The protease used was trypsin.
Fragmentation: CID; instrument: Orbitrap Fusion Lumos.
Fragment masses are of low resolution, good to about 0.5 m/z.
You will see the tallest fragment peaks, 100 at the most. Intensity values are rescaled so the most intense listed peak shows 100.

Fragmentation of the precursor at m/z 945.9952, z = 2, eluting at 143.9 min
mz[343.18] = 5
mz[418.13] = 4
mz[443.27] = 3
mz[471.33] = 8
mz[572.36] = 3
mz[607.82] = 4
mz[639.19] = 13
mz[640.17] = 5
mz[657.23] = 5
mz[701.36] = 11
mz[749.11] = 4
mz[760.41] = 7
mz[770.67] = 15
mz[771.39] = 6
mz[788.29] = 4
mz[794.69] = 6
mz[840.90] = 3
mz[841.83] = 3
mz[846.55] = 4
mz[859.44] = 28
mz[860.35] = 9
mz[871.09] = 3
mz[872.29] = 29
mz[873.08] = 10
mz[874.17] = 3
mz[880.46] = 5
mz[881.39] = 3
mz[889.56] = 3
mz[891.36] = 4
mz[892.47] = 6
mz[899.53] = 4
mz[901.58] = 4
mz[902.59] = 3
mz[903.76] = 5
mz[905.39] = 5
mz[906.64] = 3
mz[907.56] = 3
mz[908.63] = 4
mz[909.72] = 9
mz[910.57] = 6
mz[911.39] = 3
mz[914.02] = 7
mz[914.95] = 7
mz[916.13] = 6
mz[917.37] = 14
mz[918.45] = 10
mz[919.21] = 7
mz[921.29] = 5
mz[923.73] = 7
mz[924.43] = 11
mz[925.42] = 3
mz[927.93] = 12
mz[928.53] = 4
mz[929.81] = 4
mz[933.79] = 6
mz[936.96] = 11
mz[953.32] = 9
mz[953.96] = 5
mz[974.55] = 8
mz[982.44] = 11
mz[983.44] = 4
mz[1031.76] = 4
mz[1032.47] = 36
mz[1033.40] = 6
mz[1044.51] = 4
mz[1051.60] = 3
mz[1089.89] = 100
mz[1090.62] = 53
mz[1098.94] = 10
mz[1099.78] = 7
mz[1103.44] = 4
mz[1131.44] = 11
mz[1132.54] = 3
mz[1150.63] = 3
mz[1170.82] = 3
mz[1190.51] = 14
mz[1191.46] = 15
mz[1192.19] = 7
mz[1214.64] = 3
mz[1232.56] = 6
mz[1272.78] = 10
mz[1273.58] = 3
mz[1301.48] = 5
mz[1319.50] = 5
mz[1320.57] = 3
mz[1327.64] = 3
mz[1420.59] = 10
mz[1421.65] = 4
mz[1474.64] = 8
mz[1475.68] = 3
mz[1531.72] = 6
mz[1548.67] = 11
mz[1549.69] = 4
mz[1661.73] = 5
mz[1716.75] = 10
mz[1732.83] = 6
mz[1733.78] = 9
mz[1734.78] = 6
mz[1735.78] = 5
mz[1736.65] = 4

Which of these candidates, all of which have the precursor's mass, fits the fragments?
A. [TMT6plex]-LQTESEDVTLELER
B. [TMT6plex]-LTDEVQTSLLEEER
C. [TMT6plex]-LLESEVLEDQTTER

The answer is A. b and y ions matched: 19 for A, 5 for B and 5 for C.

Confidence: firm
Marked peaks:
b7	1032.47
y7	859.44
y10	1190.51
b6	917.37
b8	1131.44
b4	701.36
y13	1548.67
parent-H2O²⁺	936.96
y12	1420.59
b6 iso1	918.45
b13	1716.75
y7 iso1	860.35
b11	1474.64
y8	974.55
b2	471.33
b7 iso1	1033.40
y13-NH3	1531.72
b9	1232.56
b5-NH3	771.39
y11	1319.50
y11-H2O	1301.48
b1	343.18
b5	788.29
b6-H2O	899.53
y13 iso1	1549.69
y12 iso1	1421.65
b10-H2O	1327.64
b11 iso1	1475.68
b3	572.36
b8 iso1	1132.54
y11 iso1	1320.57
a2	443.27